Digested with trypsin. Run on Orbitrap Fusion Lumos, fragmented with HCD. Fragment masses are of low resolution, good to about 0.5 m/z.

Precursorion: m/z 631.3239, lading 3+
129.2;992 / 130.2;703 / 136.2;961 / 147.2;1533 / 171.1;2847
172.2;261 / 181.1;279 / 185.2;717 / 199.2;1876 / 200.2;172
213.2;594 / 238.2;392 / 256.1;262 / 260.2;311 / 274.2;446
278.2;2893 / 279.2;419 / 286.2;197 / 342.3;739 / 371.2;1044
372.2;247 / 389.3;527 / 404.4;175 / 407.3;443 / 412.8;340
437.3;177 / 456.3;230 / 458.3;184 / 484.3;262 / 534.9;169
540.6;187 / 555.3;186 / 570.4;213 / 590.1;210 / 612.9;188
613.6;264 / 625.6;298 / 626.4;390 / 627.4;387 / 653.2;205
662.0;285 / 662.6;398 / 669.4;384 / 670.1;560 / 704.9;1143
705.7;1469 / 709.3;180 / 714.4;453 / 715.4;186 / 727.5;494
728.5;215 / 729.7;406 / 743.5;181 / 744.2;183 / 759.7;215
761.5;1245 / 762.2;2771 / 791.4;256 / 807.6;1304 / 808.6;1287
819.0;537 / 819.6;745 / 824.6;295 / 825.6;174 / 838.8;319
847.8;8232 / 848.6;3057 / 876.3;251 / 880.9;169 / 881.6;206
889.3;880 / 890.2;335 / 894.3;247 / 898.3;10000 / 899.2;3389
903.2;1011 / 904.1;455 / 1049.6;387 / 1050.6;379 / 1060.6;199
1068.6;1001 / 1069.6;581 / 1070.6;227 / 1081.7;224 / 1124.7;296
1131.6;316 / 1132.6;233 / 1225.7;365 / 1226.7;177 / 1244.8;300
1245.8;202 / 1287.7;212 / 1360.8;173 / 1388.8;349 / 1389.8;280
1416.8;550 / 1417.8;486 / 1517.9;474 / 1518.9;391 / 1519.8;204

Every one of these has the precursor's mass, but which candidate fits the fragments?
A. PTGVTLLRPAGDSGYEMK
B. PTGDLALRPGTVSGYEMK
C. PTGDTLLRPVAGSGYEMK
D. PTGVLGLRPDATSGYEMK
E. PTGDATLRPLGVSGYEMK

It is B, PTGDLALRPGTVSGYEMK.

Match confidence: 99%
Explained peaks:
  129.2 y1-H2O
  136.2 imm(Y)
  147.2 y1
  171.1 a2
  181.1 b2-H2O
  199.2 b2
  238.2 b3-H2O
  256.1 b3
  260.2 y2-H2O
  278.2 y2
  371.2 b4
  372.2 b4 iso1
  389.3 y3-H2O
  407.3 y3
  412.8 b8(2+)
  484.3 b5
  555.3 b6
  570.4 y4
  662.0 b14(2+)
  669.4 y12(2+)
  704.9 y13(2+)
  714.4 y6
  715.4 y6 iso1
  761.5 y14(2+)
  807.6 b8-NH3
  819.0 y15(2+)
  824.6 b8
  825.6 b8 iso1
  847.8 y16(2+)
  889.3 y17-H2O(2+) or y17-NH3(2+)
  898.3 y17(2+)
  1068.6 y10
  1069.6 y10 iso1